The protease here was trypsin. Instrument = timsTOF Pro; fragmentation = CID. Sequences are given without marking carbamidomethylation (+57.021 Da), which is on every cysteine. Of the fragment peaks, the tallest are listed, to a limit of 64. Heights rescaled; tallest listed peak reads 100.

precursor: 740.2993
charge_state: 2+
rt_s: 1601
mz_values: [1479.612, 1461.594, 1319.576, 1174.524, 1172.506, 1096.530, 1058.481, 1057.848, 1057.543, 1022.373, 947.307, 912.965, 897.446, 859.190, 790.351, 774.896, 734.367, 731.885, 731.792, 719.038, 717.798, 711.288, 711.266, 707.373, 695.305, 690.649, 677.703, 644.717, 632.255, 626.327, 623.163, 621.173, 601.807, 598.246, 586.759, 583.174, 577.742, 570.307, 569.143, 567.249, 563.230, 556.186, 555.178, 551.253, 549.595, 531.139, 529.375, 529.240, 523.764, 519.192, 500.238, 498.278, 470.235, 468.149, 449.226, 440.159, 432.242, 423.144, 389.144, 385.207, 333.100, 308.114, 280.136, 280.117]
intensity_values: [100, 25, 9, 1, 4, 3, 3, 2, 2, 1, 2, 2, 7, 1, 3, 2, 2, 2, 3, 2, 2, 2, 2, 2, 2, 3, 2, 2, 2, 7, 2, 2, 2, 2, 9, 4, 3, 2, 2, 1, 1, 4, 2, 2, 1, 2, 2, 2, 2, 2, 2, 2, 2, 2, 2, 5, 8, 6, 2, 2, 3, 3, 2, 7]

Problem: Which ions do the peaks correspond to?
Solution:
y3 +WAR: 432.242
y5 +GH: 626.327
y8 +GVD: 897.446
y8 2+: 449.226
y9 2+ +C: 529.240
y10 +N[Deamidated]: 1172.506
y10 2+: 586.759
y11 +F: 1319.576
b2 +CF: 308.114
b3 +N[Deamidated]: 423.144
b4 +C: 583.174
b5-NH3: 623.163
a2: 280.117
a4: 555.178
p-NH3 2+: 731.792
p: 1479.612

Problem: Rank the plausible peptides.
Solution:
  CFN[Deamidated]CGVDGHWAR, probability 99%

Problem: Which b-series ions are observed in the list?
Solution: b2, b3 and b4.

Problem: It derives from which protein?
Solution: Serine/arginine-rich splicing factor RS2Z32 (RS2Z32, Q9FYB7), residues 101 to 112 (shared; other genes: 5).

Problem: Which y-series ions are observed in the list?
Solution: y3, y5, y8, y9, y10 and y11.

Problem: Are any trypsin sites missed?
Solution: There are none.